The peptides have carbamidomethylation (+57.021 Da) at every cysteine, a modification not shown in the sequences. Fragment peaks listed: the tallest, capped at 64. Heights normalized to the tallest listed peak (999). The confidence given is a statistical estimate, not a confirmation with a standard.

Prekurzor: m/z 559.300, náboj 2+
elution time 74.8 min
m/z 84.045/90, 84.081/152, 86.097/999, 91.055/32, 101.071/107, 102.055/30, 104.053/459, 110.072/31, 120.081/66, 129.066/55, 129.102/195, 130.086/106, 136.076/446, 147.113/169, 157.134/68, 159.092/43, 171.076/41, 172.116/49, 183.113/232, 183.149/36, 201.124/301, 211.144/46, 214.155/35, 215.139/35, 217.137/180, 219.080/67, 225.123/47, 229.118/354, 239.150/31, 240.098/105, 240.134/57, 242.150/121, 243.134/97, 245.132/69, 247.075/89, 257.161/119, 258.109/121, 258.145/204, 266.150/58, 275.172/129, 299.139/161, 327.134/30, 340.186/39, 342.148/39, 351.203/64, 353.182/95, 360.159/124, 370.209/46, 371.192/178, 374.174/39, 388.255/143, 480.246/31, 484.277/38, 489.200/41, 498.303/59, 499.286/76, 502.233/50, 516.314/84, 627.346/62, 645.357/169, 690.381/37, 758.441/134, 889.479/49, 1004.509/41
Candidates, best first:
1. LDMLEQLQK (secure)
Modifications: none; Theoretical neutral mass: 1116.5849 Da; Matched intensity: 78%; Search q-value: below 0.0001; Source protein: NADPH-dependent oxidoreductase (nfrA, Q99WJ6); Protein positions: 237-245; Taxon: Staphylococcus aureus; Measured neutral mass: 1116.585 Da; Order taken from the database: none
Peak labels: 86.10 [L/I immonium], 104.05 [M immonium], 229.12 [b2], 201.12 [a2], 258.15 [y2-NH3], 129.10 [y1-H2O], 217.14 [int. ML-CO], 371.19 [int. LEQ], 645.36 [y5], 147.11 [y1], 84.08 [K-NH3 immonium], 388.26 [y3], 758.44 [y6], 275.17 [y2], 360.16 [b3], 258.11 [int. EQ], 242.15 [int. QL], 257.16 [y2-H2O], 101.07 [Q immonium], 130.09 [y1-NH3], 240.10 [int. EQ-H2O], 243.13 [int. LE], 353.18 [int. LEQ-H2O], 84.05 [E-H2O immonium], 247.08 [int. DM], 516.31 [y4], 499.29 [y4-NH3], 245.13 [int. ML], 219.08 [int. DM-CO], 627.35 [y5-H2O], 498.30 [y4-H2O], 502.23 [int. MLEQ], 889.48 [y7], 225.12 [int. LE-H2O], 370.21 [int. QLQ], 489.20 [int. DMLE], 1004.51 [y8], 374.17 [int. MLE], 342.15 [b3-H2O], 484.28 [int. LEQL], 215.14 [int. LE-CO], 214.16 [int. QL-CO], 102.06 [E immonium]

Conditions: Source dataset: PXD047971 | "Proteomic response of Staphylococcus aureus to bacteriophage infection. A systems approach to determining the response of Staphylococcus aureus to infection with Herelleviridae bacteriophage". The analysed material came from Staphylococcus aureus. Sample details: strain: SA191REV (sequence type 239); material: cells; medium: LB. Proteins were cut into peptides with trypsin. The experiment used Q Exactive HF as its mass spectrometer.